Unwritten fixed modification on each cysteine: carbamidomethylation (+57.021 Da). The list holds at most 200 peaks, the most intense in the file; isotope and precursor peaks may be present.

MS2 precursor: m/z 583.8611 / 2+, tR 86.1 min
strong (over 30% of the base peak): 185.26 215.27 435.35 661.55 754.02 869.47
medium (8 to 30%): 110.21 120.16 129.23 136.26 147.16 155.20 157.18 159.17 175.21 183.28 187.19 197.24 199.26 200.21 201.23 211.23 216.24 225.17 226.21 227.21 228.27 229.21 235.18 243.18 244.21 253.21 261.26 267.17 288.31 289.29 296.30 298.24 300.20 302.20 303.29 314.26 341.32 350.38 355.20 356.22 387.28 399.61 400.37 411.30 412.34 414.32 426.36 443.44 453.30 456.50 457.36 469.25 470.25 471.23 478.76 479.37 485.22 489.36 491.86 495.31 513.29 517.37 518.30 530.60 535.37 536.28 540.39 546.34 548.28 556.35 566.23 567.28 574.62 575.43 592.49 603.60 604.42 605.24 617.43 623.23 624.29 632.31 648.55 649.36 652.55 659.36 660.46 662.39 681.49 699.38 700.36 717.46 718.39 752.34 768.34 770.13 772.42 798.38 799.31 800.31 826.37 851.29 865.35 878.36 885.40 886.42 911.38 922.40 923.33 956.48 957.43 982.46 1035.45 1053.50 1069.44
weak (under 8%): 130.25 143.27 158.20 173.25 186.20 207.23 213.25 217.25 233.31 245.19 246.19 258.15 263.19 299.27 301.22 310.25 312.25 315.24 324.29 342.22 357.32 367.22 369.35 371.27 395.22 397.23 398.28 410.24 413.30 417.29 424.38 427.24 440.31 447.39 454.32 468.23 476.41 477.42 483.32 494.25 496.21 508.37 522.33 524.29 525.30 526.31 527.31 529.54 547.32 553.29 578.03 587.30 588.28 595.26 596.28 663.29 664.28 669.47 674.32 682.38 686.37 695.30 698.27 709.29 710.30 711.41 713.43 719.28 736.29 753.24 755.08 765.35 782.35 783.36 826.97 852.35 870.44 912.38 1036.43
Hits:
- IALPILEEIR | 0.99
Elemental formula: C54H95N13O15; Monoisotopic mass: 1165.7071 Da; Intensity explained: 18%; Measured neutral mass: 1165.708 Da; Order not shown by the fragments: none
Explained peaks: y(1) = 175.21, y(2) = 288.31, y(3) = 417.29, y(4) = 546.34, y(5) = 659.36, y(6) = 772.42, y(7) = 869.47, y(7)^2 = 435.35, y(8) = 982.46, y(9) = 1053.50, b(2) = 185.26, b(3) = 298.24, b(4) = 395.22, b(5) = 508.37, a(4) = 367.22, a(2) or y(1)-18 = 157.18, y(4) isotope = 547.32, y(5) isotope = 660.46, y(7) isotope = 870.44

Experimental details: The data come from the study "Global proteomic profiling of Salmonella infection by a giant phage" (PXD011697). Sample: Salmonella phage SPN3US. Sample conditions: material: cells; medium: M9CA medium with glucose. Digestion: trypsin. The measurements were made on Orbitrap Fusion Lumos. Expect fragment mass errors of up to 0.5 m/z.